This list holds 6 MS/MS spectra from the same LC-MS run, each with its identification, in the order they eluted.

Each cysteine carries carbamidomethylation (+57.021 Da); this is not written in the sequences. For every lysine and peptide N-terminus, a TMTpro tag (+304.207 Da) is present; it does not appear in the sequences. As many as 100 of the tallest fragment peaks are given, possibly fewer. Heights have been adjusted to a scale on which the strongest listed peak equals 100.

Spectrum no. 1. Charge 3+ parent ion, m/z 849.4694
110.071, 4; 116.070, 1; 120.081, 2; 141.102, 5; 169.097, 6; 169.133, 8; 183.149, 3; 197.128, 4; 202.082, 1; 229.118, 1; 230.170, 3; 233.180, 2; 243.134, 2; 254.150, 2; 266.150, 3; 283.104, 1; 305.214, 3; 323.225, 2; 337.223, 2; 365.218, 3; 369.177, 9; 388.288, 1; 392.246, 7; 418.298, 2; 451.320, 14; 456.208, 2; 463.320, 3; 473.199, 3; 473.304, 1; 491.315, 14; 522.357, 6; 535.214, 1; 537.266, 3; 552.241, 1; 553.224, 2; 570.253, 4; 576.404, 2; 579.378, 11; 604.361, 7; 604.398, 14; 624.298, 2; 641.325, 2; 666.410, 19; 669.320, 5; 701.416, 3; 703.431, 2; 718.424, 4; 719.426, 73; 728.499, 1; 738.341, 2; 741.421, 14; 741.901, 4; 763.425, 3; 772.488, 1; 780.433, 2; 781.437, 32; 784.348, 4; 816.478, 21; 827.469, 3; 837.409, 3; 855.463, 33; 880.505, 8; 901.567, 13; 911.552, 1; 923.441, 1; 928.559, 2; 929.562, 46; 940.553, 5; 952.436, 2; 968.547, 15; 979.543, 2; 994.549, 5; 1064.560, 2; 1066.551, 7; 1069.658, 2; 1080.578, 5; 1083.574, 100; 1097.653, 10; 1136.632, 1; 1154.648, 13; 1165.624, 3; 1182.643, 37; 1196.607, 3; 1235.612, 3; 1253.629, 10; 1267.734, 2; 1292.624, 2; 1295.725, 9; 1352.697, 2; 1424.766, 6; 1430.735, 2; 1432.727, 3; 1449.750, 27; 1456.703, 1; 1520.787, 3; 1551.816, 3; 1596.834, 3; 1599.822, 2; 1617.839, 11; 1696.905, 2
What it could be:
1. SVIDPIPAPVGDSNVDSGAK, high
Calculated monoisotopic mass: 2545.3885 Da; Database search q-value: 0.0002; Order taken from the database: D12-S13
Peak identities: [(451.320, "y(1)"), (522.357, "y(2)"), (579.378, "y(3)"), (666.410, "y(4)"), (781.437, "y(5)"), (880.505, "y(6)"), (994.549, "y(7)"), (1196.607, "y(9)"), (1253.629, "y(10)"), (1352.697, "y(11)"), (1449.750, "y(12)"), (1520.787, "y(13)"), (1617.839, "y(14)"), (392.246, "b(1)"), (491.315, "b(2)"), (604.398, "b(3)"), (719.426, "b(4)"), (816.478, "b(5)"), (929.562, "b(6)"), (1097.653, "b(8)"), (763.425, "y(5)-H2O"), (1064.560, "y(8)-NH3"), (1235.612, "y(10)-H2O"), (1432.727, "y(12)-NH3"), (1599.822, "y(14)-H2O"), (473.304, "b(2)-H2O"), (701.416, "b(4)-H2O"), (911.552, "b(6)-H2O"), (463.320, "a(2)"), (576.404, "a(3)"), (901.567, "a(6)"), (1069.658, "a(8)"), (141.102, "PA-CO internal"), (169.097, "PA internal"), (169.133, "PV-CO internal"), (197.128, "PV internal"), (202.082, "SN internal"), (229.118, "ID internal"), (254.150, "PVG internal"), (266.150, "PAP internal"), (365.218, "PAPV internal"), (369.177, "PVGD internal"), (456.208, "PVGDS internal"), (537.266, "PAPVGD internal"), (570.253, "PVGDSN internal"), (305.214, "intact tag")]

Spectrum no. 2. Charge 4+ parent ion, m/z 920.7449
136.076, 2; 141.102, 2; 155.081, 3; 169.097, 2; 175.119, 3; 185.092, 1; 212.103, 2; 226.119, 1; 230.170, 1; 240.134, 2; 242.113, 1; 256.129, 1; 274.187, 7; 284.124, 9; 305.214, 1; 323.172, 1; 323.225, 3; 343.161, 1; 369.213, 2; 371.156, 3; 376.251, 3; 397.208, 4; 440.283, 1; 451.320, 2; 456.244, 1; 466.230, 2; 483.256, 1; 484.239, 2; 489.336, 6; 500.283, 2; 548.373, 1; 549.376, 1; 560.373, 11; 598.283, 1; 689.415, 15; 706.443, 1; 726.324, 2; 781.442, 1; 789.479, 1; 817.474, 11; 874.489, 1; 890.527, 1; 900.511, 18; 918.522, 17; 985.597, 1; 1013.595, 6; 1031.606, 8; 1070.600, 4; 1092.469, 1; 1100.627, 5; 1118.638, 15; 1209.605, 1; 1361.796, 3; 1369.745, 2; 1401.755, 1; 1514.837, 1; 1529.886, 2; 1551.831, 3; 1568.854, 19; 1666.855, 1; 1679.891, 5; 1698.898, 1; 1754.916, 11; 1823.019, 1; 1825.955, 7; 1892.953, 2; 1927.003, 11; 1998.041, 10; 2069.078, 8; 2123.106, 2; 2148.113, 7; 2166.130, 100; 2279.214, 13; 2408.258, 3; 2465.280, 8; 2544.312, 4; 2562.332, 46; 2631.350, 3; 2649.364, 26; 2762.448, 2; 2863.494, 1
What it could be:
1. ALAEQTISPGELPAATAGEPSASRPNFVIPEVR, high
Calculated monoisotopic mass: 3678.9542 Da; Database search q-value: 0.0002; Order taken from the database: G18-E19, P20-R24, P25-I29, P30-E31
Peak identities: [(175.119, "y(1)"), (274.187, "y(2)"), (500.283, "y(4)"), (1070.600, "y(9)"), (1568.854, "y(14)"), (1754.916, "y(16)"), (1825.955, "y(17)"), (1927.003, "y(18)"), (1998.041, "y(19)"), (2069.078, "y(20)"), (2166.130, "y(21)"), (2279.214, "y(22)"), (2408.258, "y(23)"), (2465.280, "y(24)"), (2562.332, "y(25)"), (2649.364, "y(26)"), (2762.448, "y(27)"), (2863.494, "y(28)"), (376.251, "b(1)"), (489.336, "b(2)"), (560.373, "b(3)"), (689.415, "b(4)"), (817.474, "b(5)"), (918.522, "b(6)"), (1031.606, "b(7)"), (1118.638, "b(8)"), (1401.755, "b(11)"), (1514.837, "b(12)"), (483.256, "y(4)-NH3"), (1551.831, "y(14)-NH3"), (1679.891, "y(15)-H2O"), (2148.113, "y(21)-H2O"), (2544.312, "y(25)-H2O"), (2631.350, "y(26)-H2O"), (900.511, "b(6)-H2O"), (1013.595, "b(7)-H2O"), (1100.627, "b(8)-H2O"), (789.479, "a(5)"), (890.527, "a(6)"), (141.102, "PA-CO internal"), (155.081, "PG internal"), (169.097, "PA internal"), (185.092, "SP internal"), (212.103, "PN internal"), (240.134, "PAA internal"), (242.113, "SPG internal"), (256.129, "PSA internal"), (284.124, "PGE internal"), (343.161, "PSAS internal"), (371.156, "SPGE internal"), (397.208, "PGEL internal"), (305.214, "intact tag")]

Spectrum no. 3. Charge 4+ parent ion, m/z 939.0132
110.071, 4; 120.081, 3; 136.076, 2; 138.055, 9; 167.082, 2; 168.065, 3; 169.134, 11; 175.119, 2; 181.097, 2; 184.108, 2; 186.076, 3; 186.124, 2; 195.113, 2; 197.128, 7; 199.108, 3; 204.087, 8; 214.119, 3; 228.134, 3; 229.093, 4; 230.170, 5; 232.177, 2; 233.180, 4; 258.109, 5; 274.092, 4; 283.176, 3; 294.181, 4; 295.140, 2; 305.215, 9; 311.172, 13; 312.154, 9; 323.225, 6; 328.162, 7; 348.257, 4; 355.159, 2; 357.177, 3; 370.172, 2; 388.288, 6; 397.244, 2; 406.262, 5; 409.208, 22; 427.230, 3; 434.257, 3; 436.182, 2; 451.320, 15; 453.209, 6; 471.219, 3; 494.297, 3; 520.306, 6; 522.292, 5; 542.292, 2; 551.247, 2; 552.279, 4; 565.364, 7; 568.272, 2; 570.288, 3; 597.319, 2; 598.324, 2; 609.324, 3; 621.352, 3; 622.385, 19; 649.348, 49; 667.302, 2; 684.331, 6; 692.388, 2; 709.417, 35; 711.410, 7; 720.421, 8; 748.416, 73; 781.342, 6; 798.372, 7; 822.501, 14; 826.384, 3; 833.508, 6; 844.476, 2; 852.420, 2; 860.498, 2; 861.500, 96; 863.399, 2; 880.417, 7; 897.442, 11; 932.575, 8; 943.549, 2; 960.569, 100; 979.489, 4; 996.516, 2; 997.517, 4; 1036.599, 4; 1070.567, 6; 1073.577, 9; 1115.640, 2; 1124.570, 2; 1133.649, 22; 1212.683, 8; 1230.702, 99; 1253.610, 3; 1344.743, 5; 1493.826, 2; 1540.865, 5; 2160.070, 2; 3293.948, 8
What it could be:
1. TNEVLVPTNGTVNNVVQEPVNPPVDISGNK, high
Calculated monoisotopic mass: 3752.0242 Da; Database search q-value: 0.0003; Order taken from the database: P7-E18, P19-V20, V24-D25
Peak identities: [(451.320, "y(1)"), (565.364, "y(2)"), (622.385, "y(3)"), (709.417, "y(4)"), (822.501, "y(5)"), (1036.599, "y(7)"), (1133.649, "y(8)"), (1230.702, "y(9)"), (1344.743, "y(10)"), (1540.865, "y(12)"), (406.262, "b(1)"), (520.306, "b(2)"), (649.348, "b(3)"), (748.416, "b(4)"), (861.500, "b(5)"), (960.569, "b(6)"), (692.388, "y(4)-NH3"), (1115.640, "y(8)-H2O"), (1212.683, "y(9)-H2O"), (844.476, "b(5)-NH3"), (943.549, "b(6)-NH3"), (621.352, "a(3)"), (720.421, "a(4)"), (833.508, "a(5)"), (932.575, "a(6)"), (169.134, "VP-CO internal"), (181.097, "PT-H2O internal"), (186.124, "VN-CO internal"), (195.113, "PP internal"), (197.128, "VP internal"), (199.108, "PT internal"), (214.119, "VN internal"), (228.134, "VQ internal"), (229.093, "NN internal"), (258.109, "QE internal"), (294.181, "PPV internal"), (311.172, "PVN internal"), (312.154, "PVD internal"), (328.162, "VNN internal"), (355.159, "QEP internal"), (357.177, "VQE internal"), (370.172, "PTNG internal"), (409.208, "PPVD internal"), (427.230, "VNNV internal"), (471.219, "PTNGT internal"), (522.292, "PPVDI internal"), (570.288, "PTNGTV internal"), (609.324, "PPVDIS internal"), (305.215, "intact tag")]

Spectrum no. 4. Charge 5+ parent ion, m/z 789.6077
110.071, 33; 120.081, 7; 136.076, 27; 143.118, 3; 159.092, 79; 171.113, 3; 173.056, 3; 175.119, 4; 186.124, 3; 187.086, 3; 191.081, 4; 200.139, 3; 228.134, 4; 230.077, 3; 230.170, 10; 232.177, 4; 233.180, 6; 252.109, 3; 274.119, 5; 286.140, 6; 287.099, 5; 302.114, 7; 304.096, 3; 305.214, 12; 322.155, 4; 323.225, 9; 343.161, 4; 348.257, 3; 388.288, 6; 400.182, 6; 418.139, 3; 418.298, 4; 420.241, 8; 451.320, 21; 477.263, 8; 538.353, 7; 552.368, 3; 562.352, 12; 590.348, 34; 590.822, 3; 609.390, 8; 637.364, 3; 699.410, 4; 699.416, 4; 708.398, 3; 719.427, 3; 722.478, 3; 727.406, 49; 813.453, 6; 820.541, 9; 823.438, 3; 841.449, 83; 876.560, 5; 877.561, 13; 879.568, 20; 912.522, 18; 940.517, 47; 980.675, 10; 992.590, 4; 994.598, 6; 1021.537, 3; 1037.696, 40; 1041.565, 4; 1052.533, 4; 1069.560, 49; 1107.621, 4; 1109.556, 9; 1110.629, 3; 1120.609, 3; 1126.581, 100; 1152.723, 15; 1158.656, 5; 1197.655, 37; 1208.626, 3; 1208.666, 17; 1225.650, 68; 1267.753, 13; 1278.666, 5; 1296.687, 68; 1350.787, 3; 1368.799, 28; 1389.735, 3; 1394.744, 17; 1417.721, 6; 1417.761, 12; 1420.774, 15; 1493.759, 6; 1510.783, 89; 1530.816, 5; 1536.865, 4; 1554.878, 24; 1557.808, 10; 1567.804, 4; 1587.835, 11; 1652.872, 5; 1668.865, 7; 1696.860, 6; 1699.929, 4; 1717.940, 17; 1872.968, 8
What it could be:
1. DGIHNVEGVAVDWMGDNLYWTDDGPKK, high
Calculated monoisotopic mass: 3943.0032 Da; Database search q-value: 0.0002; Order taken from the database: V11-D12, M14-L18, P25-K26
Peak identities: [(451.320, "y(1)"), (980.675, "y(3)"), (1037.696, "y(4)"), (1152.723, "y(5)"), (1267.753, "y(6)"), (1368.799, "y(7)"), (1554.878, "y(8)"), (1717.940, "y(9)"), (420.241, "b(1)"), (477.263, "b(2)"), (590.348, "b(3)"), (727.406, "b(4)"), (841.449, "b(5)"), (940.517, "b(6)"), (1069.560, "b(7)"), (1126.581, "b(8)"), (1225.650, "b(9)"), (1296.687, "b(10)"), (1510.783, "b(12)"), (1696.860, "b(13)"), (1350.787, "y(7)-H2O"), (1536.865, "y(8)-H2O"), (1699.929, "y(9)-H2O"), (1021.537, "y(12)-H2O²⁺"), (823.438, "b(5)-H2O"), (1052.533, "b(7)-NH3"), (1109.556, "b(8)-NH3"), (1208.626, "b(9)-NH3"), (1278.666, "b(10)-H2O"), (1493.759, "b(12)-NH3"), (562.352, "a(3)"), (699.410, "a(4)"), (813.453, "a(5)"), (912.522, "a(6)"), (1041.565, "a(7)"), (1197.655, "a(9)"), (1668.865, "a(13)"), (143.118, "GI-CO internal"), (171.113, "GI internal"), (173.056, "GD internal"), (200.139, "NL-CO internal"), (228.134, "NL internal"), (230.077, "DN internal"), (252.109, "HN internal"), (274.119, "DW-CO internal"), (286.140, "VEG internal"), (287.099, "GDN internal"), (302.114, "DW internal"), (304.096, "MGD internal"), (343.161, "NVE internal"), (400.182, "NVEG internal"), (418.139, "MGDN internal"), (110.071, "immonium H"), (136.076, "immonium Y"), (159.092, "immonium W"), (305.214, "intact tag")]

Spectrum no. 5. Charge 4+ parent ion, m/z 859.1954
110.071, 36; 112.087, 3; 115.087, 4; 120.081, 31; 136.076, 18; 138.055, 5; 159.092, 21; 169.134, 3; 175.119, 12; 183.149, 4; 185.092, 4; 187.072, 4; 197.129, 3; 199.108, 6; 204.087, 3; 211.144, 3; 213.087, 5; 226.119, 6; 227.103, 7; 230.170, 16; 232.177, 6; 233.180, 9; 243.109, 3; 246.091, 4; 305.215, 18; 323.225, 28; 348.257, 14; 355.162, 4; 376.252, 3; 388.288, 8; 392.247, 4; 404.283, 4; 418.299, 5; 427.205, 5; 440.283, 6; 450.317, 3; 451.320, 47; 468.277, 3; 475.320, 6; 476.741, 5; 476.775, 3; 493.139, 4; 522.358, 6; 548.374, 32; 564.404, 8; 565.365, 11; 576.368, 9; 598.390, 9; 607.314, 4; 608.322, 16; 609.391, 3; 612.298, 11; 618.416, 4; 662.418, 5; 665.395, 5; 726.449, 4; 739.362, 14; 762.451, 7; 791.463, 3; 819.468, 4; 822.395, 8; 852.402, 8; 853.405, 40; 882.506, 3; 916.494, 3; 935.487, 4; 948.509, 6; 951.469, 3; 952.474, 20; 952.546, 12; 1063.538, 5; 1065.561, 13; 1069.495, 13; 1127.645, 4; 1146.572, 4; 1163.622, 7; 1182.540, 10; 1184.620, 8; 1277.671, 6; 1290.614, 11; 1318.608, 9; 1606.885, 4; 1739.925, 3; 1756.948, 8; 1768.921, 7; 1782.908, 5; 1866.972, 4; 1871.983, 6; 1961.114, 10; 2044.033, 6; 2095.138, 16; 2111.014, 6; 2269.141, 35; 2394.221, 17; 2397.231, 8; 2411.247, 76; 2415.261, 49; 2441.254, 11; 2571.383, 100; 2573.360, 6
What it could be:
1. SSEMNVLVPQGDDYREFPIPEQFK, fairly high
Calculated monoisotopic mass: 3432.7521 Da; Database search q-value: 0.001; Order taken from the database: S2-E3, V8-I19, P20-E21
Peak identities: [(451.320, "y(1)"), (598.390, "y(2)"), (726.449, "y(3)"), (952.546, "y(5)"), (476.775, "y(5)²⁺"), (392.247, "b(1)"), (608.322, "b(3)"), (739.362, "b(4)"), (853.405, "b(5)"), (952.474, "b(6)"), (1065.561, "b(7)"), (355.162, "PEQ internal"), (112.087, "immonium R-NH3"), (120.081, "immonium F"), (136.076, "immonium Y"), (305.215, "intact tag")]

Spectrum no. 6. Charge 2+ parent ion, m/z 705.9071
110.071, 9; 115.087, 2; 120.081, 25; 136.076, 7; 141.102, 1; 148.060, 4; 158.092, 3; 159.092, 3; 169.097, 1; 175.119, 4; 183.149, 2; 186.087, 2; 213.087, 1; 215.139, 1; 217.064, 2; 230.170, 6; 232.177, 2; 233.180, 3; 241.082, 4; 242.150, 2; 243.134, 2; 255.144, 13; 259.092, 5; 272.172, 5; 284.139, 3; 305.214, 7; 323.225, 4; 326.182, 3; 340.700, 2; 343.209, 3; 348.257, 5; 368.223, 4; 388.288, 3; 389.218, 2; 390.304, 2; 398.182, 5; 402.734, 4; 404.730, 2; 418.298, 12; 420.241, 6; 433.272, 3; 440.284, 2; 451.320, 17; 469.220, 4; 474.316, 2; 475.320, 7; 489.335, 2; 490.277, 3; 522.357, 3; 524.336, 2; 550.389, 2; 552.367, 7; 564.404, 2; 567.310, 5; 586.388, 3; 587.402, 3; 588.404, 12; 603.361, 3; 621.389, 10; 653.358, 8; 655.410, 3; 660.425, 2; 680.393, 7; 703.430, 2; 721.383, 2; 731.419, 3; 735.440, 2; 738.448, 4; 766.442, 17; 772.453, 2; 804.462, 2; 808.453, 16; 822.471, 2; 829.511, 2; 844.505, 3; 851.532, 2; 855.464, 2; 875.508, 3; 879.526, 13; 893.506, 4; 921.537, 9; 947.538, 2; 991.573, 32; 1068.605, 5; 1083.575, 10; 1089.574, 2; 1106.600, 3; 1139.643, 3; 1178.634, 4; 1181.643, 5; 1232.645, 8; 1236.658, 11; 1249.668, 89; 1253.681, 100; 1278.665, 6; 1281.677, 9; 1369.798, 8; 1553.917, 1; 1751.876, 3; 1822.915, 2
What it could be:
1. DFLQLFAPR, high
Calculated monoisotopic mass: 1409.7992 Da; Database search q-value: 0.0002; Order taken from the database: none
Peak identities: [(175.119, "y(1)"), (272.172, "y(2)"), (343.209, "y(3)"), (490.277, "y(4)"), (603.361, "y(5)"), (731.419, "y(6)"), (844.505, "y(7)"), (991.573, "y(8)"), (420.241, "b(1)"), (567.310, "b(2)"), (680.393, "b(3)"), (808.453, "b(4)"), (921.537, "b(5)"), (1068.605, "b(6)"), (1139.643, "b(7)"), (158.092, "y(1)-NH3"), (255.144, "y(2)-NH3"), (326.182, "y(3)-NH3"), (389.218, "FLQ internal"), (120.081, "immonium F"), (305.214, "intact tag")]

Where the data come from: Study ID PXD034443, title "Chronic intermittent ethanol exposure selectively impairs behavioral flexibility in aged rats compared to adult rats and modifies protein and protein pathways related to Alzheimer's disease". Sample source (organism): Rattus norvegicus. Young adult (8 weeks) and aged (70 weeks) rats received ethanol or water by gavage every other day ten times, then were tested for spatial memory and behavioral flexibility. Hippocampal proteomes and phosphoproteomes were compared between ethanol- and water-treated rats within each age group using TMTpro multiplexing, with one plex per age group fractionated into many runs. Cleaved with trypsin. The mass spectrometer was Q Exactive HF.